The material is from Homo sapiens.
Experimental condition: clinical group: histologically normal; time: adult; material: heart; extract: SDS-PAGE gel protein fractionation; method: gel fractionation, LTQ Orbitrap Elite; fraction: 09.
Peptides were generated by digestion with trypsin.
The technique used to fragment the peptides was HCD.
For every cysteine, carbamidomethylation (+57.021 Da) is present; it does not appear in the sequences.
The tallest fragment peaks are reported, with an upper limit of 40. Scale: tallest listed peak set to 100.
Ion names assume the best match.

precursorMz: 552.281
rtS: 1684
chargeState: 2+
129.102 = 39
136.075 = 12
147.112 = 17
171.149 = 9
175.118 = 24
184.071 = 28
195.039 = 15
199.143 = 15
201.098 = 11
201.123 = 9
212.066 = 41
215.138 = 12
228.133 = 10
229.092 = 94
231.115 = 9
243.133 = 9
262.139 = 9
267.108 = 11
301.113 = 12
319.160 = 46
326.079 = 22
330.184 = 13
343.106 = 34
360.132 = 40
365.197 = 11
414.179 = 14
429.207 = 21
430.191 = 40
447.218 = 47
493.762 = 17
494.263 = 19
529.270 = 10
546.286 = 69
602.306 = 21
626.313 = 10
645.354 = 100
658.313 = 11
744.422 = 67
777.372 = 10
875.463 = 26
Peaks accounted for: 147.112 y1 +K | 262.139 y2 +D | 319.160 y3 +G | 447.218 y4 +Q | 546.286 y5 +V | 645.354 y6 +V | 744.422 y7 +V | 875.463 y8 +M | 229.092 b2 +NN | 360.132 b3 +M | 129.102 y1-H2O | 429.207 y4-H2O | 430.191 y4-NH3 | 212.066 b2-NH3 | 343.106 b3-NH3 | 201.098 a2 | 171.149 internal-VV-CO | 199.143 internal-VV | 228.133 internal-VQ | 231.115 internal-MV | 301.113 internal-QGD | 330.184 internal-MVV
Possible sequences:
* NNMVVVQGDK	0.99
PTMs: none | Elemental formula: C45H78N14O16S | Intensity explained: 74% | Backbone bonds with an ion: 8 of 9 | Protein match: Titin (TTN, Q8WZ42) | Protein positions: 13874-13883 | Protein's organism: Homo sapiens | Measured neutral mass: 1102.547 Da